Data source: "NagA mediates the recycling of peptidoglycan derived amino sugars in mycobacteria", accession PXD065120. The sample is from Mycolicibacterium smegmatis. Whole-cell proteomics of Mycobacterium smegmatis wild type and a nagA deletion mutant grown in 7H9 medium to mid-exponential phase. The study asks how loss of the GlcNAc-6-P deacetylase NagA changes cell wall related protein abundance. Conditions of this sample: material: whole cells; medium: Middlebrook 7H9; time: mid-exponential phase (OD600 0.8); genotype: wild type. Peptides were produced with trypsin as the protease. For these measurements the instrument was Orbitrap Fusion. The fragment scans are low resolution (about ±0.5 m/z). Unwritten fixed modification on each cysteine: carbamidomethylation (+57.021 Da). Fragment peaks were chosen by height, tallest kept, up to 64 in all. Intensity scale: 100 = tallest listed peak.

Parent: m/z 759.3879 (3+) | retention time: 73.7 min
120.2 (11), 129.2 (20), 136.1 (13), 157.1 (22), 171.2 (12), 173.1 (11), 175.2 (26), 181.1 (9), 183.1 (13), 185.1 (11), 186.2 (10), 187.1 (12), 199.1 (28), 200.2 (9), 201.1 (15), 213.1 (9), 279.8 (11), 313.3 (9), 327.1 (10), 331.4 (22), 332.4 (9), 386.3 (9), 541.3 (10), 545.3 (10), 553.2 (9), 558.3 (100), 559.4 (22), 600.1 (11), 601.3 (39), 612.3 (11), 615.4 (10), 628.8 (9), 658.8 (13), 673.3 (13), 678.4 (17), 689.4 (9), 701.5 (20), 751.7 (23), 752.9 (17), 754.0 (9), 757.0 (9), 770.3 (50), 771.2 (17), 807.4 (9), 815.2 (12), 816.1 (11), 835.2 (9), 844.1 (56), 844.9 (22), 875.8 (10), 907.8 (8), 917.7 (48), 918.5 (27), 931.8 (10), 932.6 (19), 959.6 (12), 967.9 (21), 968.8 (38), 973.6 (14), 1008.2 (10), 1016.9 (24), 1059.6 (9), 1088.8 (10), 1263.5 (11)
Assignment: VGSPTFGQWDAVLLDDKDRR at M+1
Certainty: probable
Other possibilities: none
PTMs: none; Formula: C100H155N29O32; Calculated monoisotopic mass: 2274.1393 Da; Matched intensity: 34%; Bond coverage: 12 of 19; Neutral mass: 2275.142 Da (M+1 peak); Order taken from the database: G7-Q8, A11-D15, D16-D18
Annotation:
  120.2 imm F
  129.2 a2
  157.1 b2
  175.2 y1
  313.3 y2-H2O or a4
  331.4 y2
  601.3 y10^2
  612.3 y15^3
  658.8 y11^2
  678.4 y17^3
  689.4 y5
  751.7 y12^2
  844.1 y14^2
  917.7 y7 or y15^2
  967.9 y16^2
  1016.9 y17^2
  1088.8 y19^2